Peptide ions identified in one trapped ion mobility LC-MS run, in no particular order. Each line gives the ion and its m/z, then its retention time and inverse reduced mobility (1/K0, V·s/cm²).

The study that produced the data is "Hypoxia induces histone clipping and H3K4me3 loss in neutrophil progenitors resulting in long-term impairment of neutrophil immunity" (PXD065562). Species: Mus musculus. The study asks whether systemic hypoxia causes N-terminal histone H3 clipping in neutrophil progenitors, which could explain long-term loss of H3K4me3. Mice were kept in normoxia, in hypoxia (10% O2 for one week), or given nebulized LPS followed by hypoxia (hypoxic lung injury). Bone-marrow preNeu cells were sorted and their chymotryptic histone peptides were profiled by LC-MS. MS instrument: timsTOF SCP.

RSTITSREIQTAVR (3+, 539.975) RT 13.1 min; 1/K0 = 0.889